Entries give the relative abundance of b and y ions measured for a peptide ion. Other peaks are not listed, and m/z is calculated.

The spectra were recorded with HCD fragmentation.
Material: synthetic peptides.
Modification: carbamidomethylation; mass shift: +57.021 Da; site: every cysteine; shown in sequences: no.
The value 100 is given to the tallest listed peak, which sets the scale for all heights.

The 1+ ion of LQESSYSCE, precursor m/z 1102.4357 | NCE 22
242.150 8 b2
308.091 17 y2
371.193 13 b3
395.123 23 y3
458.225 13 b4
545.257 17 b5
558.186 34 y4
645.218 34 y5
708.320 100 b6
732.250 59 y6
795.352 58 b7
861.293 85 y7
955.383 46 b8
989.352 10 y8

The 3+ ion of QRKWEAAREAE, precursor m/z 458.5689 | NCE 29
148.060 33 y1
219.098 7 y2
285.167 7 b2
300.174 19 b4(2+)
323.661 2 y6(2+)
364.696 24 b5(2+)
400.214 19 b6(2+)
413.262 24 b3
481.222 2 y8(2+)
504.241 12 y4
513.783 5 b8(2+)
545.270 5 y9(2+)
575.278 52 y5
578.305 12 b9(2+)
599.341 7 b4
613.823 26 b10(2+)
623.320 10 y10(2+)
646.315 100 y6
728.384 2 b5
775.358 31 y7
961.437 5 y8

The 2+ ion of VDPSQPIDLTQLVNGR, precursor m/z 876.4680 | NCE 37
175.119 5 y1
215.103 4 b2
232.140 4 y2
312.155 2 b3
346.183 10 y3
399.187 1 b4
445.252 8 y4
527.246 3 b5
558.336 8 y5
613.349 2 y11(2+)
686.394 9 y6
769.420 1 y14(2+)
787.442 18 y7
900.526 31 y8
1015.553 21 y9
1128.637 8 y10
1225.690 100 y11
1353.749 2 y12
1440.781 4 y13
1537.833 2 y14

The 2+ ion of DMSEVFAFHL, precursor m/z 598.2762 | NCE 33
132.102 14 y1
247.075 30 b2
269.161 100 y2
334.107 10 b3
416.229 29 y3
463.149 6 b4
475.243 7 y8(2+)
487.266 23 y4
634.335 44 y5
733.403 22 y6
862.446 9 y7
949.478 35 y8

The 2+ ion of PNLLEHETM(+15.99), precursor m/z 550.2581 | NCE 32
166.053 58 y1
212.103 100 b2
267.101 45 y2
325.187 38 b3
352.690 6 b6(2+)
396.144 15 y3
417.211 11 b7(2+)
438.271 8 b4
467.735 10 b8(2+)
533.202 39 y4
567.314 9 b5
662.245 24 y5
704.373 12 b6
775.329 36 y6
833.415 13 b7
888.413 36 y7
934.463 9 b8
1002.456 45 y8

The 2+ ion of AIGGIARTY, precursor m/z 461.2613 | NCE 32
182.081 12 y1
185.128 12 b2
242.150 2 b3
283.129 2 y2
299.171 5 b4
439.230 2 y3
510.267 15 y4
623.351 4 y5
680.373 8 y6
737.394 100 y7
850.478 1 y8

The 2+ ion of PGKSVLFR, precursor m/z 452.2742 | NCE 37
155.081 12 b2
175.119 31 y1
283.176 8 b3
322.187 9 y2
370.208 5 b4
375.237 3 y6(2+)
403.748 4 y7(2+)
435.271 18 y3
534.340 26 y4
621.372 100 y5
749.467 26 y6
806.488 94 y7

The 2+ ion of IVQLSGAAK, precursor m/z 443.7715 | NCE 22
213.160 40 b2
218.150 1 y2
337.695 15 y7(2+)
341.218 13 b3
346.208 4 y4
387.229 12 y8(2+)
433.241 12 y5
454.302 2 b4
546.325 24 y6
674.383 100 y7
773.452 16 y8

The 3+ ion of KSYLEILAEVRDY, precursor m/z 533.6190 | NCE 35
182.081 4 y1
297.108 2 y2
376.682 1 y6(2+)
379.198 2 b3
433.224 2 y7(2+)
453.209 9 y3
492.282 8 b4
552.278 50 y4
621.324 44 b5
681.320 52 y5
734.408 68 b6
752.357 100 y6
847.492 13 b7
865.441 24 y7
918.529 3 b8
978.525 1 y8

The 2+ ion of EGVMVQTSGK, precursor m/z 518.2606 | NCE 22
147.113 2 y1
187.071 13 b2
204.134 6 y2
286.140 23 b3
291.166 12 y3
310.174 2 y6(2+)
375.694 23 y7(2+)
392.214 28 y4
417.180 6 b4
425.229 11 y8(2+)
453.739 1 y9(2+)
516.249 5 b5
520.273 100 y5
619.341 63 y6
644.307 2 b6
750.381 48 y7
849.450 4 y8
906.471 2 y9

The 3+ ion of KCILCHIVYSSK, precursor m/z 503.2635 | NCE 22
147.113 13 y1
234.145 2 y2
289.133 2 b2
321.177 3 y3
348.700 2 y6(2+)
406.699 40 b6(2+)
417.229 9 y7(2+)
463.241 44 b7(2+)
484.240 19 y4
512.775 15 b8(2+)
515.301 5 b4
553.787 2 y9(2+)
583.309 59 y5
594.307 5 b9(2+)
610.329 22 y10(2+)
637.823 6 b10(2+)
675.332 8 b5
681.339 6 b11(2+)
690.344 100 y11(2+)
696.393 25 y6
812.391 13 b6
833.452 5 y7

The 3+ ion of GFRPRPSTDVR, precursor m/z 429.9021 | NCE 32
175.119 12 y1
205.097 4 b2
274.187 90 y2
307.680 7 b5(2+)
337.677 1 y6(2+)
361.198 8 b3
389.214 4 y3
450.246 2 b8(2+)
464.254 19 y8(2+)
507.759 100 b9(2+)
557.294 2 b10(2+)
577.294 4 y5
674.347 7 y6

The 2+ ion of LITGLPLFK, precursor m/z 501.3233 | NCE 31
147.113 2 y1
227.175 22 b2
294.181 8 y2
328.223 2 b3
385.245 1 b4
388.239 1 y7(2+)
504.318 35 y4
617.402 3 y5
674.424 14 y6
775.471 100 y7
888.555 6 y8

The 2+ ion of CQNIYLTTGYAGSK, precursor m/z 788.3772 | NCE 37
147.113 26 y1
234.145 17 y2
289.096 89 b2
291.166 45 y3
362.203 61 y4
403.139 100 b3
516.224 15 b4
525.267 18 y5
582.288 37 y6
683.336 32 y7
784.384 44 y8
897.468 26 y9
1060.531 46 y10
1173.615 9 y11